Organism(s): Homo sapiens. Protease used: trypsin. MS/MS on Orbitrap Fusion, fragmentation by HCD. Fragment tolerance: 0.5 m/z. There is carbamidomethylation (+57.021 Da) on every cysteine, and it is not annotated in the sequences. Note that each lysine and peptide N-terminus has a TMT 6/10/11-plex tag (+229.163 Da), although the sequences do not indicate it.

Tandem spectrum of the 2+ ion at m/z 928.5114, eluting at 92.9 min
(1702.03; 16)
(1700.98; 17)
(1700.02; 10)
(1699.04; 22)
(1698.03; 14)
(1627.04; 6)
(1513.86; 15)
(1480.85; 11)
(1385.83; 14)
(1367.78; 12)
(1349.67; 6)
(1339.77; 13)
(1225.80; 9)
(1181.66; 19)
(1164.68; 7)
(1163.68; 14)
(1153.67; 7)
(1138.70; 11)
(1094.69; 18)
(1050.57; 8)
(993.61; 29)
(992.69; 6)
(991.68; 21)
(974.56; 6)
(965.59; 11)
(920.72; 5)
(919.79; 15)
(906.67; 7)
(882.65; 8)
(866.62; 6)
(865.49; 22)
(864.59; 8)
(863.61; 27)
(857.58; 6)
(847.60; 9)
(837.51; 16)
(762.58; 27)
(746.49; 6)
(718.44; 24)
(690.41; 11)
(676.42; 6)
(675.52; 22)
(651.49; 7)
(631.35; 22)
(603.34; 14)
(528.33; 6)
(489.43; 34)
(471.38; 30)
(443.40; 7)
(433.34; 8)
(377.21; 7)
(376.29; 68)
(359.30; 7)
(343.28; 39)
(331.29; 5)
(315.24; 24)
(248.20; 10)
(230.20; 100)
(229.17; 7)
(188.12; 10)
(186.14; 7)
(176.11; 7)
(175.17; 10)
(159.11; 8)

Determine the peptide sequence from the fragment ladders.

The precursor sits at m/z 928.5114 with charge 2+, so the neutral mass is 1855.008 Da.

y series, C-terminal end first, starting from the mass of water plus a proton (19.018):
y1 376.29: +357.27 = K(+229.16)
y2 489.43: +113.14 = L/I
y3 675.52: +186.09 = W
y4 762.58: +87.06 = S
y5 863.61: +101.03 = T
y6 991.68: +128.07 = Q
y7 1138.70: +147.02 = F
y8 1225.80: +87.10 = S
y9 1385.83: +160.03 = C(+57.02)
y10 1513.86: +128.03 = Q
From the final y ion to the whole peptide (MH+): 342.16 = L/I with the terminal +229.16

b ions: N-terminus first, starting mass one proton (1.007):
b1 343.28: +342.27 = L/I with the terminal +229.16
b2 471.38: +128.10 = Q
b3 631.35: +159.97 = C(+57.02)
b4 718.44: +87.09 = S
b5 865.49: +147.05 = F
b6 993.61: +128.12 = Q
b7 1094.69: +101.08 = T
b8 1181.66: +86.97 = S
b10 1480.85: +299.19 = possibly L/I + W (order not shown)
From the end of the b ladder to the whole peptide (MH+, less water): 357.15 = K(+229.16)

Match = LQCSFQTSWLK, mass (calc.) = 1855.007 Da. The mass differences alone cannot distinguish L from I.

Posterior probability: 99%
Assignments: [(159.11, "imm W"), (315.24, "a1"), (343.28, "b1"), (359.30, "y1-NH3"), (376.29, "y1"), (377.21, "y1 M+1"), (443.40, "a2"), (471.38, "b2"), (489.43, "y2"), (603.34, "a3"), (631.35, "b3"), (675.52, "y3"), (676.42, "y3 M+1"), (690.41, "a4"), (718.44, "b4"), (762.58, "y4"), (837.51, "a5"), (847.60, "b5-H2O"), (863.61, "y5"), (864.59, "y5 M+1"), (865.49, "b5"), (866.62, "b5 M+1"), (919.79, "precursor-H2O^2"), (965.59, "a6"), (974.56, "y6-NH3"), (991.68, "y6"), (992.69, "y6 M+1"), (993.61, "b6"), (1094.69, "b7"), (1138.70, "y7"), (1153.67, "a8"), (1163.68, "b8-H2O"), (1181.66, "b8"), (1225.80, "y8"), (1339.77, "a9"), (1349.67, "b9-H2O"), (1367.78, "b9 or y9-H2O"), (1385.83, "y9"), (1480.85, "b10"), (1513.86, "y10")]